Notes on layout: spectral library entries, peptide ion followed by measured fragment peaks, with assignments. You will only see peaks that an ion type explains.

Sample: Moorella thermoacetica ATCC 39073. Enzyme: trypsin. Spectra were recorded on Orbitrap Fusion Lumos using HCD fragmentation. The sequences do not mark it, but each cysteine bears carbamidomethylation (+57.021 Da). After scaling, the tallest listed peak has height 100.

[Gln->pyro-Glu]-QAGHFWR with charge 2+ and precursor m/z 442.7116
110.0716 43 imm H
120.0811 28 imm F
155.0818 20 a2
158.0928 14 y1-NH3
159.0919 25 imm W
175.1191 85 y1
183.0759 11 b2
240.0987 14 b3
323.1673 32 y4 2+
343.1594 10 y5-NH3 2+
349.1621 62 a4
351.6785 14 y5 2+
361.1982 46 y2
377.1562 43 b4
433.7026 13 p-H2O 2+
496.2326 13 a5
508.2673 100 y3
524.2292 11 b5
702.3465 7 y5
Match confidence: secure

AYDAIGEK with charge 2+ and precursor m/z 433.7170
129.1026 17 y1-H2O
130.0867 14 y1-NH3
136.0760 100 imm Y
147.1130 26 y1
159.0765 4 internal DA-CO
187.0716 7 internal DA
207.1130 90 a2
235.1074 10 b2
251.1028 32 internal YD-CO
258.1450 10 y2-H2O
276.1554 9 y2
279.0978 17 internal YD
300.1564 8 internal DAI
315.1670 3 y3-H2O
333.1772 45 y3
350.1349 14 b3
357.1779 6 internal DAIG
446.2615 21 y4
517.2987 27 y5
614.3148 5 y6-H2O
615.3028 3 y6-NH3
632.3257 89 y6
795.3904 16 y7
Match confidence: secure

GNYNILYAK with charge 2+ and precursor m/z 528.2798
129.1025 48 y1-H2O
130.0870 23 y1-NH3
136.0760 100 imm Y
147.1131 43 y1
155.0452 21 b2-NH3
172.0719 27 b2
200.1394 15 y2-H2O
201.1234 14 y2-NH3
218.1502 49 y2
318.1070 9 b3-NH3
381.2140 60 y3
432.1515 16 b4-NH3
494.2998 47 y4
607.3845 47 y5
704.4021 10 y6-NH3
721.4297 52 y6
884.4841 47 y7
Match confidence: secure

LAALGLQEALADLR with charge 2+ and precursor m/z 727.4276
143.1183 6 internal LG-CO
157.1339 28 a2
171.1133 5 internal LG
175.1194 15 y1
185.1289 63 b2
201.1234 3 internal DL-CO
229.1181 5 internal DL
242.1505 17 internal LQ
256.1669 65 b3
258.1096 3 internal QE
271.1758 3 y2-NH3
288.2035 81 y2
299.1735 4 internal GLQ
300.1544 3 internal LAD
313.1877 16 internal AALG
355.2352 8 internal ALGL
371.1927 3 internal LQE
398.2782 11 a5
403.2309 10 y3
426.2718 14 b5
449.2447 3 y8-H2O 2+
474.2681 13 y4
511.3626 4 a6
539.3580 3 b6
587.3541 14 y5
658.3900 30 y6
769.4276 3 y7-H2O
787.4326 41 y7
897.4802 6 y8-H2O
898.4722 17 y8-NH3
915.4911 57 y8
1028.5767 24 y9
1068.5776 6 y10-NH3
1085.5983 100 y10
1198.6809 18 y11
1269.7192 10 y12
Match confidence: probable